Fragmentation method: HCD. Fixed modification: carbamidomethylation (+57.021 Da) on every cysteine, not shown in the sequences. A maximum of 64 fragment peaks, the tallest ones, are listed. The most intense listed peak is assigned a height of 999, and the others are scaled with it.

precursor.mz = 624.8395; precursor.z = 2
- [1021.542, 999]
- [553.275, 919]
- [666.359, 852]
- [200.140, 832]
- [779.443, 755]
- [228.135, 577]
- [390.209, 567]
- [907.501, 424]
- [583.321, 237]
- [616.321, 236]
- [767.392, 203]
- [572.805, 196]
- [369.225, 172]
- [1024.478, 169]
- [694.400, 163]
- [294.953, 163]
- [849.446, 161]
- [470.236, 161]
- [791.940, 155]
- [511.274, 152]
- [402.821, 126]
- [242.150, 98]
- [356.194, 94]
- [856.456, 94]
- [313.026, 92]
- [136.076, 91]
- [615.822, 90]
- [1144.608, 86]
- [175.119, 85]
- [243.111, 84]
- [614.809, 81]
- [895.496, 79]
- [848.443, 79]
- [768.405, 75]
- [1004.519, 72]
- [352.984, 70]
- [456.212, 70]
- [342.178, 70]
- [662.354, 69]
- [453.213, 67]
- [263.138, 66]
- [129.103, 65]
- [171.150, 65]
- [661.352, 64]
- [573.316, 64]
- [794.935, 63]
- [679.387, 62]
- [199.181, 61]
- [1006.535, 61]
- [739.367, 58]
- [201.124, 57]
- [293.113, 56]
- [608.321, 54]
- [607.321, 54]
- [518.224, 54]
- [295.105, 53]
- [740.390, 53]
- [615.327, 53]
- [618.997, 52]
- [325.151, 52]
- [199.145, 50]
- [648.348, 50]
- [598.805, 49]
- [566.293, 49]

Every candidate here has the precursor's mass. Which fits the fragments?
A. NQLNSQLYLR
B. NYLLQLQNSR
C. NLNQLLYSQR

C, peptide NLNQLLYSQR. Count the b and y ions that match: 5 for A, 1 for B and 12 for C.

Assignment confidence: 0.99
Fragment annotation: imm(Y) at 136.08; y1 at 175.12; a2 at 200.14; b2 at 228.14; int QL at 242.15; int NQ at 243.11; b3-NH3 at 325.15; b3 at 342.18; int LNQ at 356.19; y3 at 390.21; b4-NH3 at 453.21; b4 at 470.24; y8++ at 511.27; y4 at 553.28; b5-NH3 at 566.29; b5 at 583.32; precursor-NH3++ at 616.32; y5-H2O at 648.35; y5 at 666.36; y6 at 779.44; y7 at 907.50; y8-NH3 at 1004.52; y8 at 1021.54